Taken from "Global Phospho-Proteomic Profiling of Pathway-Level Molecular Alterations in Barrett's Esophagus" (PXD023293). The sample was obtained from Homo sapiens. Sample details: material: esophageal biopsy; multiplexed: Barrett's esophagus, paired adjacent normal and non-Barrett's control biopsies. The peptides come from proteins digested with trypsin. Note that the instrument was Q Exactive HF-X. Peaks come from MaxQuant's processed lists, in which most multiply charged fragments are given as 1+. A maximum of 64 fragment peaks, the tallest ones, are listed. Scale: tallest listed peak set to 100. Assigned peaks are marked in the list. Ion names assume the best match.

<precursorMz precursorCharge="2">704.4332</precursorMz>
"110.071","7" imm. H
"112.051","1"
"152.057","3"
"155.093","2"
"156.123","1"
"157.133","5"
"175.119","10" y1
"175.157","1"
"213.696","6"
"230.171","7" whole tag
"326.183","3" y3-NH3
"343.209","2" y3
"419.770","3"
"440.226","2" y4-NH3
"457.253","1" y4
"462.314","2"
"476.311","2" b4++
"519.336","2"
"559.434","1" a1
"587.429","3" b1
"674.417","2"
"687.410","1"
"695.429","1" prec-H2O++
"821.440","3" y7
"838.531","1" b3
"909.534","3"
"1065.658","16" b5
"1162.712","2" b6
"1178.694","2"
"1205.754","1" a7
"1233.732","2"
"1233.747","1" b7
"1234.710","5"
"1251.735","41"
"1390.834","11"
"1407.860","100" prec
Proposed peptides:
  [TMT6plex]-K[TMT6plex]HNLNPAR 99%
Modifications: a TMT 6/10/11-plex tag on the N-terminus and a TMT 6/10/11-plex tag on K1
Chemical formula: C56[13C]8H108N18[15N]2O15
Theoretical neutral mass: 1406.8512 Da
Matched intensity: 64%
Backbone bonds with an ion: 6 of 7
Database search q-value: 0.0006
Precursor neutral mass: 1406.852 Da
Order taken from the database: H2-N3